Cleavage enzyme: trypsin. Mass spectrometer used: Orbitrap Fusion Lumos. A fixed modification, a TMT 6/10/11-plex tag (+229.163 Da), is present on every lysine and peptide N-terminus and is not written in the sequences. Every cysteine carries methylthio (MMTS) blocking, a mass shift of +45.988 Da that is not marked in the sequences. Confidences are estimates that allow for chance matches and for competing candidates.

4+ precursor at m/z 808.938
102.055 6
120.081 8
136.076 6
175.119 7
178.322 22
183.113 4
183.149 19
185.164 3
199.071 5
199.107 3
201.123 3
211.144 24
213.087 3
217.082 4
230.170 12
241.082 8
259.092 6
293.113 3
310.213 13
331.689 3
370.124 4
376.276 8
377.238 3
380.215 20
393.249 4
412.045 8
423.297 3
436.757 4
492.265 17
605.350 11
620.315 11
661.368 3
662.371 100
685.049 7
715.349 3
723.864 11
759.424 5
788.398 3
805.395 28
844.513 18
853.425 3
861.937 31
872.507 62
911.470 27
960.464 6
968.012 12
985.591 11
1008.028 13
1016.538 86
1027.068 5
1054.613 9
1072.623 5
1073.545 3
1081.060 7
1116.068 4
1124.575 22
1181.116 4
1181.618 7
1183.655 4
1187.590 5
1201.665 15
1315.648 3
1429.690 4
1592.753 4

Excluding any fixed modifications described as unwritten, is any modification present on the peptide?
No modifications to list.

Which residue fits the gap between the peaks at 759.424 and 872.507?
The separation is 113.083, consistent with leucine or isoleucine (L/I) at residue mass 113.084.

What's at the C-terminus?
R = arginine.

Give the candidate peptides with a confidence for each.
FDLGPLLSEPLVLYNQNLSNRPSFNR
Confidence: 0.99
Close rivals: none found

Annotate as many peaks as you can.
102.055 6 Imm-E
120.081 8 Imm-F
136.076 6 Imm-Y
175.119 7 y1
178.322 22 ?
183.113 4 int(LS-H2O)
183.149 19 int(PL-CO)
185.164 3 ?
199.071 5 int(SE-H2O)
199.107 3 ?
201.123 3 int(LS)
211.144 24 int(PL)
213.087 3 ?
217.082 4 int(SE)
230.170 12 whole tag
241.082 8 ?
259.092 6 ?
293.113 3 ?
310.213 13 int(PLV)
331.689 3 ?
370.124 4 ?
376.276 8 ?
377.238 3 b1
380.215 20 ?
393.249 4 ?
412.045 8 ?
423.297 3 int(PLVL)
436.757 4 ?
492.265 17 b2
605.350 11 b3
620.315 11 y5
661.368 3 ?
662.371 100 b4
685.049 7 ?
715.349 3 y12-NH3 2+
723.864 11 y12 2+
759.424 5 b5
788.398 3 ?
805.395 28 y13 2+
844.513 18 a6
853.425 3 y14-NH3 2+
861.937 31 y14 2+
872.507 62 b6
911.470 27 y15 2+
960.464 6 y8-NH3
968.012 12 y16 2+
985.591 11 b7
1008.028 13 y17-NH3 2+
1016.538 86 y17 2+
1027.068 5 ?
1054.613 9 b8-H2O
1072.623 5 b8
1073.545 3 y9-NH3
1081.060 7 y18 2+
1116.068 4 y19-NH3 2+
1124.575 22 y19 2+
1181.116 4 y20 2+
1181.618 7 y20 2+ 13C
1183.655 4 b9-H2O
1187.590 5 y10-NH3
1201.665 15 b9
1315.648 3 y11-NH3
1429.690 4 y12-NH3
1592.753 4 y13-NH3